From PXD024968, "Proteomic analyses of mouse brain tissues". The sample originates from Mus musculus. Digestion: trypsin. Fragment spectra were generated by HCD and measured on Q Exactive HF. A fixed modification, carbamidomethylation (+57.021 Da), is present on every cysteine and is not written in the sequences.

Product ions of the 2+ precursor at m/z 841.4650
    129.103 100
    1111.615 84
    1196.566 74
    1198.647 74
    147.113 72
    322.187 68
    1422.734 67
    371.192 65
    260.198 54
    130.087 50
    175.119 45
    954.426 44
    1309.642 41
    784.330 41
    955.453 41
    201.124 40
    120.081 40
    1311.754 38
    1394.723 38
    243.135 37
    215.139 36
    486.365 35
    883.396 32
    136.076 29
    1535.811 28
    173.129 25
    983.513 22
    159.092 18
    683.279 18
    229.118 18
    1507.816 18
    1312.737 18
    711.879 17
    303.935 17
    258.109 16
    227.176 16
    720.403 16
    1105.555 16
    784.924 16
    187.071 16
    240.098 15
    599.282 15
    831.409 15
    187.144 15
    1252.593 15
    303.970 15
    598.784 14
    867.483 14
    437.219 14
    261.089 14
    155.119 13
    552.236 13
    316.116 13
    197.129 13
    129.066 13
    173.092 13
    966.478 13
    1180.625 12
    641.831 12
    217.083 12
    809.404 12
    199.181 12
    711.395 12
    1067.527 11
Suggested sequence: IEQLSPFPFDLLLK plus a sodium ion in place of a proton (+21.982 Da), site not determined
Conf.: 0.90
Taxon: Mus musculus
Precursor neutral mass: 1680.915 Da
Ion assignments: immonium F (120.081), y1-H2O (129.103), y1-NH3 (130.087), y1 (147.113), int(LS-CO) (173.129), int(LL-CO) (199.181), int(LS) (201.124), a2 (215.139), int(LL) (227.176), int(EQ-H2O) (240.098), b2 (243.135), int(EQ) (258.109), y2 (260.198), b3 (371.192), y4 (486.365), y12-H2O++ (711.395), y12-NH3++ (711.879), y12++ (720.403), y13++ (784.924), y7 (867.483), y9 (1111.615), y10-H2O (1180.625), b10 (1196.566), y10 (1198.647), b11 (1309.642), y11 (1311.754), b12 (1422.734), a13 (1507.816), b13 (1535.811)